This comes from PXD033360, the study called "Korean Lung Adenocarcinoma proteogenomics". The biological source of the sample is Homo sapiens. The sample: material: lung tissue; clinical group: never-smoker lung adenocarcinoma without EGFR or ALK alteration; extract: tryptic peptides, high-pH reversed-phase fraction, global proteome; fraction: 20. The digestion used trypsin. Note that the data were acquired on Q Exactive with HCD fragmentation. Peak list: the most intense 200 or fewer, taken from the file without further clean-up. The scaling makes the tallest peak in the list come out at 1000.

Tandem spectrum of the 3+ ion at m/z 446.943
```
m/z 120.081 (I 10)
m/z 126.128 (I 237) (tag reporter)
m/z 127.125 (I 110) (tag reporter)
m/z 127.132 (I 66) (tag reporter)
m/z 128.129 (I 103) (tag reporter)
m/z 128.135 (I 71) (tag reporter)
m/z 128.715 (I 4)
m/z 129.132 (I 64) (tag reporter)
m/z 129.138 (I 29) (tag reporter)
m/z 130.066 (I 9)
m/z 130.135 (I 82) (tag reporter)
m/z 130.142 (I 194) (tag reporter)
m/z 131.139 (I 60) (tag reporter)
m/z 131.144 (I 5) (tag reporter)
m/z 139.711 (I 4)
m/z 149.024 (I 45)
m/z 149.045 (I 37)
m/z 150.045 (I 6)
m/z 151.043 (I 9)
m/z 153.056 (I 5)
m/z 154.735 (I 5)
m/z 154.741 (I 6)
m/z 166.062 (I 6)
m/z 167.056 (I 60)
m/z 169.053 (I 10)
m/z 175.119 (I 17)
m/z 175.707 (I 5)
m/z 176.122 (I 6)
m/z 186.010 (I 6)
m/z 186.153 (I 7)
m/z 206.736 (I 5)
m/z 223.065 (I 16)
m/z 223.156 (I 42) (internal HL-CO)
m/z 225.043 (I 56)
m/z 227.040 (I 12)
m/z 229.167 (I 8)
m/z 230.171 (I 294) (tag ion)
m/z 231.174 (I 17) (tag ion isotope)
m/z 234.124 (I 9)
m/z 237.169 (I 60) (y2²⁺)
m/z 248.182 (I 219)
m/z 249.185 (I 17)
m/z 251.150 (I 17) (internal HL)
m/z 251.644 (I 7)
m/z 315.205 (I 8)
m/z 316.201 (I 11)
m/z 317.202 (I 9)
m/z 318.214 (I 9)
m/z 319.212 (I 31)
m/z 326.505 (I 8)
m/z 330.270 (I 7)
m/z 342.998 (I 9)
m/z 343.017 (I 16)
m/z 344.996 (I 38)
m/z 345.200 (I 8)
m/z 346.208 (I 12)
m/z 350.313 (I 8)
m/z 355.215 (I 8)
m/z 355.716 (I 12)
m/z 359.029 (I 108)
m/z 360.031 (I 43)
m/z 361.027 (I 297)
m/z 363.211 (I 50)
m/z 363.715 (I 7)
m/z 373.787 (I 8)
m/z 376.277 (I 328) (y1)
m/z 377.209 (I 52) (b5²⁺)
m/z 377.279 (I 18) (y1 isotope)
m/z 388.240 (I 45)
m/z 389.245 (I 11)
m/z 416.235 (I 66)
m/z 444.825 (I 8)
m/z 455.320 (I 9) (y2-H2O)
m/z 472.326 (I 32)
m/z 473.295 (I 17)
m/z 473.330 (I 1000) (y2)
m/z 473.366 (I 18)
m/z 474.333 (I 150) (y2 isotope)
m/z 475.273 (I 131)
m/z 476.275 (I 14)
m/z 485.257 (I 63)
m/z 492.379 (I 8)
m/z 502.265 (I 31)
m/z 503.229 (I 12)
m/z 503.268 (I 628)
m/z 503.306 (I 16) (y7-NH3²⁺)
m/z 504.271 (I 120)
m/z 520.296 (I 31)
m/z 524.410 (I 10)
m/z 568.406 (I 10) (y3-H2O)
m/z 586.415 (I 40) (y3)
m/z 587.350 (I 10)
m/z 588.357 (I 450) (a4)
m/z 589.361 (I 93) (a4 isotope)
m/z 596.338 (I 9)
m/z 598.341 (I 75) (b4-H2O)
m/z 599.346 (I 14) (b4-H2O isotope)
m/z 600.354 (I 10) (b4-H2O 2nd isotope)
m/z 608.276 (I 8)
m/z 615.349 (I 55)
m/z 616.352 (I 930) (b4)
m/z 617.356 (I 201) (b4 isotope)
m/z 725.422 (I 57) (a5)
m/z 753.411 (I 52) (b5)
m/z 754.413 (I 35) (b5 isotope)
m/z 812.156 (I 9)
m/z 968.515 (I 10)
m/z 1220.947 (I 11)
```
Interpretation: [TMT6plex]-SLGEHLPK[TMT6plex] (90%)
PTMs: a TMT 6/10/11-plex tag on the N-terminus and a TMT 6/10/11-plex tag on K8
Monoisotopic mass: 1337.8073 Da
Cleavages seen: 4 of 7
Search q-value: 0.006
From protein: Lymphocyte cytosolic protein 2 (LCP2, Q13094)
Species: Homo sapiens
Measured neutral mass: 1337.807 Da
Residues whose order the peaks leave open: S1-E4